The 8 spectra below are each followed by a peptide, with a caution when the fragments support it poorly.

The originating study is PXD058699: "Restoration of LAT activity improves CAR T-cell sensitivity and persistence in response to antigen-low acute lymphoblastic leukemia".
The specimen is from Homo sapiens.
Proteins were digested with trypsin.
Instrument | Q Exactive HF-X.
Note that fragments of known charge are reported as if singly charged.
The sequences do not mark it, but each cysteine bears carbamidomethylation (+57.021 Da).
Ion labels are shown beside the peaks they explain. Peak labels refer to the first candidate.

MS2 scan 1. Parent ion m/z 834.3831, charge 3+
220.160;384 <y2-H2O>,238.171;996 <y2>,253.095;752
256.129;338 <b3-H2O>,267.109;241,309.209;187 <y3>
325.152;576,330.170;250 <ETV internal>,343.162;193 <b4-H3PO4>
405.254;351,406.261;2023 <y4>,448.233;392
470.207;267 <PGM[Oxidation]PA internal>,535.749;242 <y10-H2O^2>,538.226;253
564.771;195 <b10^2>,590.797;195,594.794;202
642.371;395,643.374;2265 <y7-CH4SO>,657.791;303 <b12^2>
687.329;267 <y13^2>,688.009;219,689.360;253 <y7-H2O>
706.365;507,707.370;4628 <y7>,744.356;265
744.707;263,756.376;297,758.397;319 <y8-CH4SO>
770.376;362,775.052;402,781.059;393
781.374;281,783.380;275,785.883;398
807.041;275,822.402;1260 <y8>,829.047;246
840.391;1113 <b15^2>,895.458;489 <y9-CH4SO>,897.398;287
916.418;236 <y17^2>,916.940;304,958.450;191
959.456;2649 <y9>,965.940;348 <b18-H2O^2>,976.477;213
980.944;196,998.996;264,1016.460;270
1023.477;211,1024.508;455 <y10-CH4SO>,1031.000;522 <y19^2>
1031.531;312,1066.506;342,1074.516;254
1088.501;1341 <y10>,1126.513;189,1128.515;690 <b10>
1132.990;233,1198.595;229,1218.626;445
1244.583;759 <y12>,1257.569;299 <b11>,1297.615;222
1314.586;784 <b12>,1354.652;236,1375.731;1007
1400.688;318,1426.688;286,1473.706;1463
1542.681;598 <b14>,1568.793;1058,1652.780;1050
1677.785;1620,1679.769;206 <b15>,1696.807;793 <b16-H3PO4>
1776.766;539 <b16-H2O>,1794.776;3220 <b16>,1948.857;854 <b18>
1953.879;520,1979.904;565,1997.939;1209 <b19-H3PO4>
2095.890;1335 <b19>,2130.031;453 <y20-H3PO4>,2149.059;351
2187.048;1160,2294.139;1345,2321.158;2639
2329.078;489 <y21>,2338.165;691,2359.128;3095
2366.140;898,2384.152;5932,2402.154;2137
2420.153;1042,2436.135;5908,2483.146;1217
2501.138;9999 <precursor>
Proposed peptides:
- TATS[Phospho]PK[Label:2H(4)]ETVEEGVEHDPGM[Oxidation]PASK[Label:2H(4)] (45%)
- T[Phospho]ATSPK[Label:2H(4)]ETVEEGVEHDPGM[Oxidation]PASK[Label:2H(4)] (35%)
- TAT[Phospho]SPK[Label:2H(4)]ETVEEGVEHDPGM[Oxidation]PASK[Label:2H(4)] (15%)
The fragments leave the site open.

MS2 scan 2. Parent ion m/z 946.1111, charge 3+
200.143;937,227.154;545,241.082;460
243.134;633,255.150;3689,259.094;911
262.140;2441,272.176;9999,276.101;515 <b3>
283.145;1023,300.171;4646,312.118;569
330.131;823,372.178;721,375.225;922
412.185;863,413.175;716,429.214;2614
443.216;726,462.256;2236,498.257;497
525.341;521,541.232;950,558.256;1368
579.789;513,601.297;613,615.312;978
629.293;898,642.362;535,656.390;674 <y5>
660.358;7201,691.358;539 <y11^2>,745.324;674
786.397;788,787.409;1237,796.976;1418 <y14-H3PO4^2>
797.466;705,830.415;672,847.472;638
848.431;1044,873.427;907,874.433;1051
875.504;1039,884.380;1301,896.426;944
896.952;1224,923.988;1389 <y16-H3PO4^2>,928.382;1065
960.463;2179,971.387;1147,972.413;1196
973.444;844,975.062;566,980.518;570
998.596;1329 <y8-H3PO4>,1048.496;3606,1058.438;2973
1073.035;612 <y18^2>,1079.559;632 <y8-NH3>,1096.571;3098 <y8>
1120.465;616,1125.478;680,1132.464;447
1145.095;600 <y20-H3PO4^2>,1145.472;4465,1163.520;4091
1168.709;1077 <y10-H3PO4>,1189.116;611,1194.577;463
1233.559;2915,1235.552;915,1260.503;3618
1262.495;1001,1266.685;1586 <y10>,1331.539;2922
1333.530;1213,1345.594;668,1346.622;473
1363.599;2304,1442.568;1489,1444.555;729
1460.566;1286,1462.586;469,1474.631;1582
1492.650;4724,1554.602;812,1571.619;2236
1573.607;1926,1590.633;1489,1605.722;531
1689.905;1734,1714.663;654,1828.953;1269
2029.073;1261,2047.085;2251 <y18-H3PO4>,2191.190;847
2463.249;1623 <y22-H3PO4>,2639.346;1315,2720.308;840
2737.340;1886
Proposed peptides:
- AGM[Oxidation]SSNQSISS[Phospho]PVLDAVPR[Label:13C(6)]T[Phospho]PSR[Label:13C(6)]ER[Label:13C(6)] (75%)
- AGM[Oxidation]SSNQSIS[Phospho]SPVLDAVPR[Label:13C(6)]T[Phospho]PSR[Label:13C(6)]ER[Label:13C(6)] (10%)
The fragments leave the site open.

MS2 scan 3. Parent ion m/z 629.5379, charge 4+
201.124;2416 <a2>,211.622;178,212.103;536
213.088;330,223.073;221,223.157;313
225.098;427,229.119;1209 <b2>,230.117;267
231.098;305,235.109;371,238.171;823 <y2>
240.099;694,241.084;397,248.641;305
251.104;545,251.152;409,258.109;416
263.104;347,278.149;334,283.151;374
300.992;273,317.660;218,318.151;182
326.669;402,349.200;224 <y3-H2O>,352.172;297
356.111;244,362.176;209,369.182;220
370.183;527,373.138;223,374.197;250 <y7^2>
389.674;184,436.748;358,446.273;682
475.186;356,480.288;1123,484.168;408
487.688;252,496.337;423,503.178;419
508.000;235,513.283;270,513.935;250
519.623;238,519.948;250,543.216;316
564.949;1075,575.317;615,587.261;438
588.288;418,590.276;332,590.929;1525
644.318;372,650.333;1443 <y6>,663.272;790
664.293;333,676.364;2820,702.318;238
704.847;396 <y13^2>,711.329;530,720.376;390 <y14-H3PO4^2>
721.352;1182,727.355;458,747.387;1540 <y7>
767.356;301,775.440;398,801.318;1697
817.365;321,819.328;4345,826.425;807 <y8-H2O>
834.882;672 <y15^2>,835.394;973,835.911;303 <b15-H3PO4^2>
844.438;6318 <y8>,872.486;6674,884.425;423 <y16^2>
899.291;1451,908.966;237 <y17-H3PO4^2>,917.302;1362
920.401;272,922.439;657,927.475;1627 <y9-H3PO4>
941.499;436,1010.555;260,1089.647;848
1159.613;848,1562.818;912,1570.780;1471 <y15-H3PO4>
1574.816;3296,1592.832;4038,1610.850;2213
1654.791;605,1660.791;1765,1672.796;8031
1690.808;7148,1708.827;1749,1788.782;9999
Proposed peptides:
- VEQEDFVMEGHGK[Label:2H(4)]T[Phospho]PPPGEESK[Label:2H(4)] (99%)

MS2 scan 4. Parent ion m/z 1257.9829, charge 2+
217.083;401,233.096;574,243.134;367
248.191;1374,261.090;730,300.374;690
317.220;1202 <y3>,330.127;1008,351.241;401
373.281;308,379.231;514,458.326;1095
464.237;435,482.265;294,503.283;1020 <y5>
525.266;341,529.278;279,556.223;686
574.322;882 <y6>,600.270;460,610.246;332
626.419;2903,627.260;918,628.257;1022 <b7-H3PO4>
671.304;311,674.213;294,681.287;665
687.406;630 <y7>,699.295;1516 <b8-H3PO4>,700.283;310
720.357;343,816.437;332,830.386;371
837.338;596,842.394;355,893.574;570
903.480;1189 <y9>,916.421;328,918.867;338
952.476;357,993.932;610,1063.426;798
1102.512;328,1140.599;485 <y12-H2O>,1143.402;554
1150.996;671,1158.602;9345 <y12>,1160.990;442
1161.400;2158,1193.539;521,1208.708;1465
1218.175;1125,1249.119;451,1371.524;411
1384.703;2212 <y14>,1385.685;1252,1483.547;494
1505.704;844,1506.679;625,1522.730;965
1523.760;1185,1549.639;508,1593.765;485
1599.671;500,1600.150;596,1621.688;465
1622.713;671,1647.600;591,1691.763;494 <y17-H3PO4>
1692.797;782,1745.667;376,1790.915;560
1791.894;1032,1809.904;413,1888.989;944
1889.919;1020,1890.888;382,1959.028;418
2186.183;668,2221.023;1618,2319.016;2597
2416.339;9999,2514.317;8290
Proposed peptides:
- S[Phospho]DDGLSAAS[Phospho]S[Phospho]PEPGTSELAGEGLK (70%)
- SDDGLS[Phospho]AAS[Phospho]S[Phospho]PEPGTSELAGEGLK (15%)
The fragments leave the site open.

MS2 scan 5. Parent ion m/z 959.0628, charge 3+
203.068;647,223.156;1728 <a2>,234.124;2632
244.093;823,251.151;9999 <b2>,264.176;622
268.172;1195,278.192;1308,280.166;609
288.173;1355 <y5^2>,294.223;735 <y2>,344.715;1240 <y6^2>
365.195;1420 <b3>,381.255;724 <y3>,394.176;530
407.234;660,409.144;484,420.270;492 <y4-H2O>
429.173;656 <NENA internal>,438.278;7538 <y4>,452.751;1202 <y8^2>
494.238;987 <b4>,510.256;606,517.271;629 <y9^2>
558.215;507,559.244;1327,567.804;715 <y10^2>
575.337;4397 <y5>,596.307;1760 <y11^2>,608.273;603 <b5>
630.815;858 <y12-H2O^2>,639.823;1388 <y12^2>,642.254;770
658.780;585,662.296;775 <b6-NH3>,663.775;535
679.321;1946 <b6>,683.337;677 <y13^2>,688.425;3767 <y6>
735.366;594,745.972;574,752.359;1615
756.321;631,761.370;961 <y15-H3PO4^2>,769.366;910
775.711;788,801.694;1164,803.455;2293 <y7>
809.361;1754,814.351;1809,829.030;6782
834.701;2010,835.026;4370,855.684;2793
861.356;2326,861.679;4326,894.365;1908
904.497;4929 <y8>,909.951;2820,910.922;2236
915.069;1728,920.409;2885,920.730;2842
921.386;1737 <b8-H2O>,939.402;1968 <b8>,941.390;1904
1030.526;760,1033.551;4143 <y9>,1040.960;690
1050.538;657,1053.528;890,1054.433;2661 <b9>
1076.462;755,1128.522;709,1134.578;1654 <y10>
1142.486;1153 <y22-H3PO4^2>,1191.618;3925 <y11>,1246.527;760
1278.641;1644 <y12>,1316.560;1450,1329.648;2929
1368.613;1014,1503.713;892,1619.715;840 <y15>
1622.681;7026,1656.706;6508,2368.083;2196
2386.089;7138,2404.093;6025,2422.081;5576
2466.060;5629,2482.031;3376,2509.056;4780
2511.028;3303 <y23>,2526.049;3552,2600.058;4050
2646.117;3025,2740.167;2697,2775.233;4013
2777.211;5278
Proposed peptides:
- LHNENAEMDSDS[Phospho]SSSGTETDLHGSLR[Label:13C(6)] (50%)
- LHNENAEMDSDSS[Phospho]SSGTETDLHGSLR[Label:13C(6)] (30%)
- LHNENAEMDSDSSS[Phospho]SGTETDLHGSLR[Label:13C(6)] (10%)
- LHNENAEMDS[Phospho]DSSSSGTETDLHGSLR[Label:13C(6)] (5%)
The fragments leave the site open.

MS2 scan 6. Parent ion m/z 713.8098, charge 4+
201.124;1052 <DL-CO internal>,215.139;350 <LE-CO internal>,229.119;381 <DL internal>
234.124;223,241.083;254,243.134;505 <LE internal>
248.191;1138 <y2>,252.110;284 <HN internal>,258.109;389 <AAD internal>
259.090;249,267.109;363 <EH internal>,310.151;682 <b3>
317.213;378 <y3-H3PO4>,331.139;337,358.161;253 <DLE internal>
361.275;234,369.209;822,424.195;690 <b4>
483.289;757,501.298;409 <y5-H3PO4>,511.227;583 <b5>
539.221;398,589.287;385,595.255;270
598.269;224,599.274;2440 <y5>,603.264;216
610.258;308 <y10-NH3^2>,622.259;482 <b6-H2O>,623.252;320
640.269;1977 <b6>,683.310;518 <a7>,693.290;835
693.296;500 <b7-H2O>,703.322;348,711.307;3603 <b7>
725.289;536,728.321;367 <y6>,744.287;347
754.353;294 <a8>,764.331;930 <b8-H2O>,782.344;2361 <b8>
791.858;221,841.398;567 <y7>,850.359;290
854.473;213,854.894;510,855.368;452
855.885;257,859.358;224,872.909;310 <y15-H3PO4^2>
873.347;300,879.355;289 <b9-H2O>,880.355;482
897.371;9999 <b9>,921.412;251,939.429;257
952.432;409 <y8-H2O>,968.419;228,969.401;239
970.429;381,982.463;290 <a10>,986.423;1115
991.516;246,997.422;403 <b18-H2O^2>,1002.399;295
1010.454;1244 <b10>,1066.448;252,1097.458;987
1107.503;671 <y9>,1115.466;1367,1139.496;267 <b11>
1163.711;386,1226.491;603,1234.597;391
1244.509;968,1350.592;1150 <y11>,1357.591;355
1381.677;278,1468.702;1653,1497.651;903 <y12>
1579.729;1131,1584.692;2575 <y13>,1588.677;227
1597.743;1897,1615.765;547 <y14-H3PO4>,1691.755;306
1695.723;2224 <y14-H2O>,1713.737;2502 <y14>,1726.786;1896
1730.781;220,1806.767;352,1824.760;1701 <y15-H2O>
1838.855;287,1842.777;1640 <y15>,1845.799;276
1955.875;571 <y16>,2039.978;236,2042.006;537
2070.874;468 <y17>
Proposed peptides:
- TAHNSEAADLEESFNEHELEPSS[Phospho]PK[Label:2H(4)] (90%)
- TAHNSEAADLEESFNEHELEPS[Phospho]SPK[Label:2H(4)] (10%)
The fragments leave the site open.

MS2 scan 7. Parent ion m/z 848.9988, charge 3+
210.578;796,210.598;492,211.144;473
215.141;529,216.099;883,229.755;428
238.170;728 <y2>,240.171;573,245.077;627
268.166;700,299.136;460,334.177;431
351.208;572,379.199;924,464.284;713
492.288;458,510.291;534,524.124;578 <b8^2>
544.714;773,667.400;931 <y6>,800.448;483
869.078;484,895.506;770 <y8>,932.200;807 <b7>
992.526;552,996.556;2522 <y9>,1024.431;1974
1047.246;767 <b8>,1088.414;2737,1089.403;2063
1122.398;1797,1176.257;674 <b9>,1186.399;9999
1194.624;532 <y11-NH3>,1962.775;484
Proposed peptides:
- DSHS[Phospho]S[Phospho]EEDEASSQTDLSQTISK[Label:2H(4)] (30%)
- DS[Phospho]HSS[Phospho]EEDEASSQTDLSQTISK[Label:2H(4)] (25%)
- DS[Phospho]HS[Phospho]SEEDEASSQTDLSQTISK[Label:2H(4)] (25%)
The fragments leave the site open.

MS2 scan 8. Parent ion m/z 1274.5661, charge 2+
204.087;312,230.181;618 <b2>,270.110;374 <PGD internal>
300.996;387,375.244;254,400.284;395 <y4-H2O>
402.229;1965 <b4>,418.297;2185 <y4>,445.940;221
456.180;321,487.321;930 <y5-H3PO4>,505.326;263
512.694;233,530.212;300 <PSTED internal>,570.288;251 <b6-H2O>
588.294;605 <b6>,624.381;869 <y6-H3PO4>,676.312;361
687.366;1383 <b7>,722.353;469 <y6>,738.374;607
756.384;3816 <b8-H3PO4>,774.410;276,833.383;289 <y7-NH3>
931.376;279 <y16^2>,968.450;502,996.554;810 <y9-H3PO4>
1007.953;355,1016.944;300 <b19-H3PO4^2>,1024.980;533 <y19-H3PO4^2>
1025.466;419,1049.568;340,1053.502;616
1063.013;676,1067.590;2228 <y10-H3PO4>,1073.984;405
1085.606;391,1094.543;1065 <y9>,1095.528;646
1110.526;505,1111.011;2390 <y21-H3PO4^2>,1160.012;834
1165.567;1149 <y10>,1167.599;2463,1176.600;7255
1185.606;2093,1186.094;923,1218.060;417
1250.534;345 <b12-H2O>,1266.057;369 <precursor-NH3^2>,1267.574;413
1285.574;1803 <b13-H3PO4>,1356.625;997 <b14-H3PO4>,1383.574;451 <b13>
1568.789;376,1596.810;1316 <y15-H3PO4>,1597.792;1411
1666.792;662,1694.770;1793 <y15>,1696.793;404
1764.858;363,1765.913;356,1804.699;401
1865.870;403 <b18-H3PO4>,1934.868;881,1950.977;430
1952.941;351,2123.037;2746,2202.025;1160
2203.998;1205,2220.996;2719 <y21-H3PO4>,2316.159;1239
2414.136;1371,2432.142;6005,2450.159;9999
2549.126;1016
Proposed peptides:
- K[Label:2H(4)]PGDGEVS[Phospho]PSTEDAPFQHS[Phospho]PLGK[Label:2H(4)] (90%)